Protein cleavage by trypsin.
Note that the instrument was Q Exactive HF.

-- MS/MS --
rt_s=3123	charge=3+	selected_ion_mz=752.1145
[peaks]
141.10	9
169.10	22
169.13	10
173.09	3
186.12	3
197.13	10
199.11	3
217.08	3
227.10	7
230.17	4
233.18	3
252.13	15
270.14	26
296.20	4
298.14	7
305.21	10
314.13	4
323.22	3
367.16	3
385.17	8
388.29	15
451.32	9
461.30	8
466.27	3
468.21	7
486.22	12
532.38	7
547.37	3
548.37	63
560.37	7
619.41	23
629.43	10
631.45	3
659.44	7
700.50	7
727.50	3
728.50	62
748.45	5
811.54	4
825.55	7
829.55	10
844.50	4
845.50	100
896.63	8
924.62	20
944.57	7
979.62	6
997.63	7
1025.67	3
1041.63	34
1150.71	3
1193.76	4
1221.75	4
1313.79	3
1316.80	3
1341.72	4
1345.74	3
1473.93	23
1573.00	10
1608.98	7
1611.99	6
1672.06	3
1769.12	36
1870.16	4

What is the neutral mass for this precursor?
2253.322 Da, obtained as 3 × (m/z − 1.00728).

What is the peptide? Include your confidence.
TDPATPVVK(tmtpro)PVPEAPK(tmtpro)
Certainty: 99%

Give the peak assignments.
y1 at 451.32, y2 at 548.37, y3 at 619.41, y4 at 748.45, y5 at 845.50, y6 at 944.57, y7 at 1041.63, y8 at 1473.93, y9 at 1573.00, y10 at 1672.06, y11 at 1769.12, y12 at 1870.16, b2 at 217.08, b3 at 314.13, b4 at 385.17, b5 at 486.22, b4-H2O at 367.16, b5-H2O at 468.21, int. PA-CO at 141.10, int. PA at 169.10, int. PV-CO at 169.13, int. AT at 173.09, int. PV at 197.13, int. TP at 199.11, int. PE at 227.10, int. PAT-H2O at 252.13, int. PAT at 270.14, int. PVV at 296.20, int. PEA at 298.14, int. PATPV at 466.27, int. VK(tmtpro) at 532.38, int. VK(tmtpro)P at 629.43, int. VVK(tmtpro) at 631.45, int. PVVK(tmtpro) at 728.50, int. PVVK(tmtpro)P at 825.55, int. PVVK(tmtpro)PV at 924.62, tag ion at 305.21

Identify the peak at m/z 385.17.
You are looking at b4 at m/z 385.17, which corresponds to the first 4 residues (TDPA), charge 1+.

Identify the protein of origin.
Protein bassoon (Bsn, O88778), residues 639 to 654.